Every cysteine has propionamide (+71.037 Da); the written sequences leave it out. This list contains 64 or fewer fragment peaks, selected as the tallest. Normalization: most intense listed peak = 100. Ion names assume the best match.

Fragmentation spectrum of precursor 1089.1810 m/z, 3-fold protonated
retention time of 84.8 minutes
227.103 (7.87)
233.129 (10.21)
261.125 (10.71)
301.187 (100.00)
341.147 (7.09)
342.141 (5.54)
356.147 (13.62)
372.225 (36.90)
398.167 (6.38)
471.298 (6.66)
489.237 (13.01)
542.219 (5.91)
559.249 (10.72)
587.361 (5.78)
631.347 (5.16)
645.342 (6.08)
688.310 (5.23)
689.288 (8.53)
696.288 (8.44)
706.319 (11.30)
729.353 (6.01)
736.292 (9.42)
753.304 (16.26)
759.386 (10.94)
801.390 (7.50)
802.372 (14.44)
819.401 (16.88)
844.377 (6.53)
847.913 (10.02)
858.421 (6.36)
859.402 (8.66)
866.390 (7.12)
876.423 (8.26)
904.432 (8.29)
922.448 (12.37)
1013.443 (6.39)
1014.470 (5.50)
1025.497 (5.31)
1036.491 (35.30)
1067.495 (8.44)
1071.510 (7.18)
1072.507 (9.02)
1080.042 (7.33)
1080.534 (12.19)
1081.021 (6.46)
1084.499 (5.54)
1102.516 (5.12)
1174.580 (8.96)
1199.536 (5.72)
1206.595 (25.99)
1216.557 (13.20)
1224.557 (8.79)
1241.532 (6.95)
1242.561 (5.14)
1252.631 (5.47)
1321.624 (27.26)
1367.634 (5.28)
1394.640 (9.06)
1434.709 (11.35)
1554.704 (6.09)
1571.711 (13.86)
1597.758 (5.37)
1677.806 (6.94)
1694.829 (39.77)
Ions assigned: y3 301.187, y4 372.225, y5 471.298, y6 645.342, y7 759.386, y8 922.448, y9 1036.491, y11 1206.595, y12 1321.624, y13 1434.709, y14 1597.758, y15 1694.829, y15^2 847.913, y18^2 1025.497, b6 559.249, b7 706.319, b8 819.401, b9 876.423, b11 1102.516, b12 1216.557, b15 1571.711, y15-NH3 1677.806, b4-H2O 342.141, b6-NH3 542.219, b7-H2O 688.310, b7-NH3 689.288, b8-H2O 801.390, b8-NH3 802.372, b9-H2O 858.421, b9-NH3 859.402, b11-H2O 1084.499, b12-NH3 1199.536, int PE 227.103, int PY-CO 233.129, int PY 261.125, int PEN 341.147, int PEE 356.147, int GPEN 398.167, int PYLD 489.237, int PENPEE 696.288
First choice: NSSAQAFLGPENPEEPYLDGINYNCVAPGK
Certainty: 99%
Runners-up: none
Modified residues: only the fixed ones; Calculated mass: 3264.5034 Da; Error: +5.5 ppm; Explained intensity: 76%; Source protein: Structural maintenance of chromosomes protein 1A (SMC1A, Q14683); Protein positions: 1091-1120; Species: Homo sapiens; Precursor neutral mass: 3264.521 Da; Stretches of unproven order: N1-A6, P10-E11, P13-E15, G20-I21, P28-K30

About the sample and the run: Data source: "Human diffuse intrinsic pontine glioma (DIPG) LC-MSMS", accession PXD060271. Sample species: Homo sapiens. Cleaved with trypsin. Instrument: Q Exactive HF (fragmentation by HCD).